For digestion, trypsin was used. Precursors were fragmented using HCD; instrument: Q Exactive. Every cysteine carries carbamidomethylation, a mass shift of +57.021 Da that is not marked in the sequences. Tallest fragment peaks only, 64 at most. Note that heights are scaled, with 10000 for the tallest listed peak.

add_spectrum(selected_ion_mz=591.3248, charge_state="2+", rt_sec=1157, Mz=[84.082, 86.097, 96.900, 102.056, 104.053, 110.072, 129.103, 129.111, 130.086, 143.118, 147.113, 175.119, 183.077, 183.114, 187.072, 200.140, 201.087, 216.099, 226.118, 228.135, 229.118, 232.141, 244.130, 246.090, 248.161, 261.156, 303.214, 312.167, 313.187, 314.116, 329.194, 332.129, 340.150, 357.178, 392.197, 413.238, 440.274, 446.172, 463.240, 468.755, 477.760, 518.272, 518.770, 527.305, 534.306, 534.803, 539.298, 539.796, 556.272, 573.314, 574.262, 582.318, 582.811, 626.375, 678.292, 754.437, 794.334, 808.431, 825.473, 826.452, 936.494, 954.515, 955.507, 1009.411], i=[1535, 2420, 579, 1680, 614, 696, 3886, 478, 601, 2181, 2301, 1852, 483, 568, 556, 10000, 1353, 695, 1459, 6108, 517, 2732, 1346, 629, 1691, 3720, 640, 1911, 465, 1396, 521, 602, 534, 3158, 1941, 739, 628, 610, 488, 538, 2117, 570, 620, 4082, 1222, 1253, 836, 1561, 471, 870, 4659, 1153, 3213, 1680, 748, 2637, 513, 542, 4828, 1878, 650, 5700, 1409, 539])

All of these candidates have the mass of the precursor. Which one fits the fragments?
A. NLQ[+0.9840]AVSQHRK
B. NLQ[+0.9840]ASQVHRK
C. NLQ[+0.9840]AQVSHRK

The peptide is NLQ[+0.9840]AQVSHRK (C). Count the b and y ions that match: 12 for A, 12 for B and 15 for C.

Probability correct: 99%
Peak identities:
* 84.082 = immonium K-NH3
* 86.097 = immonium L/I
* 110.072 = immonium H
* 129.103 = y1-H2O+
* 130.086 = y1-NH3+
* 147.113 = y1+
* 200.140 = a2+
* 201.087 = internal Q[+0.9840]A
* 228.135 = b2+
* 303.214 = y2+
* 340.150 = b3-NH3+
* 357.178 = b3+
* 413.238 = y7++
* 440.274 = y3+
* 468.755 = y8-H2O++
* 477.760 = y8++
* 518.272 = b9++
* 518.770 = b9++ iso1
* 527.305 = y4+
* 534.306 = y9++
* 534.803 = y9++ iso1
* 556.272 = b5+
* 582.318 = p-H2O++
* 582.811 = p-NH3++
* 626.375 = y5+
* 754.437 = y6+
* 825.473 = y7+
* 936.494 = y8-H2O+
* 954.515 = y8+